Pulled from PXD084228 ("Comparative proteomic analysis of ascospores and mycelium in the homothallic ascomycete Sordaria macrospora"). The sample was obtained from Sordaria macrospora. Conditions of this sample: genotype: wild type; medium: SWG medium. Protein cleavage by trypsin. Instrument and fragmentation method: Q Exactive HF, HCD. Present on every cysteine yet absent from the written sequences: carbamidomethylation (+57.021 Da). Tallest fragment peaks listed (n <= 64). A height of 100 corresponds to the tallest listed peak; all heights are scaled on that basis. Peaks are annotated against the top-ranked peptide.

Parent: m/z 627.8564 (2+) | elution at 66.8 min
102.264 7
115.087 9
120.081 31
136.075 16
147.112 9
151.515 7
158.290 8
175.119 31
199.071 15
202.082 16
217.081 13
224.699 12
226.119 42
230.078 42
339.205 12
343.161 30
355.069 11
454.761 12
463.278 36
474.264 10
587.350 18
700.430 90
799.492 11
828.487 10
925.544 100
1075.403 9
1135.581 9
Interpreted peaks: 175.119 -> y1, 474.264 -> y4, 587.350 -> y5, 700.430 -> y6, 828.487 -> y7, 925.544 -> y8, 463.278 -> y8(2+), 217.081 -> b2, 454.761 -> y8-NH3(2+), 199.071 -> b2-H2O, 226.119 -> int PQ
Top hit: ESIPQLLALDR
Confidence: 0.99
Other candidates: none found
Modified residues: none | Share of listed intensity explained: 61% | Bond coverage: 7 of 10 | Source protein: glutamate-5-semialdehyde dehydrogenase (SMACR_08386, A0A8S8ZL34) | Protein positions: 191-201 | Protein's organism: Sordaria macrospora | Neutral mass: 1253.698 Da